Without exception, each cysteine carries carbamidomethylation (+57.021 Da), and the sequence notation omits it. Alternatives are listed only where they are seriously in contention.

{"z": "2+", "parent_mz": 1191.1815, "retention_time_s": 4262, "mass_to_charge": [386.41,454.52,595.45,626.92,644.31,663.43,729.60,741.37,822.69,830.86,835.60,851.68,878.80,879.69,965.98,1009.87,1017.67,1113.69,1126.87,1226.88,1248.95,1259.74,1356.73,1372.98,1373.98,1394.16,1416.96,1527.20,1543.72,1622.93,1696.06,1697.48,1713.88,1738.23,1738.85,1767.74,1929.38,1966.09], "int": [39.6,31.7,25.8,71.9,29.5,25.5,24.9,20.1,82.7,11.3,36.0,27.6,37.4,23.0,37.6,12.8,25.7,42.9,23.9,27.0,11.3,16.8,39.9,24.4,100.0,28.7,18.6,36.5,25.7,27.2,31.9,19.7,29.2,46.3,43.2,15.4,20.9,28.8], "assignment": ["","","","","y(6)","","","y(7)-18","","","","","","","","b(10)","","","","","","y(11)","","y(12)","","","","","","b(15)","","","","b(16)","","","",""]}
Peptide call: LILLTDVAGILENKEDPSSLIK
Match confidence: low
Neutral mass: 2380.348 Da

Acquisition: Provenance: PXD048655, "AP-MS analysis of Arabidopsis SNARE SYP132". The sample material stems from Arabidopsis thaliana. Sample details: material: plasma membrane fraction, GFP-trap co-immunoprecipitate. Enzyme: trypsin. Instrument: LTQ Orbitrap Elite; fragmentation: CID. Fragment masses are of low resolution, good to about 0.5 m/z.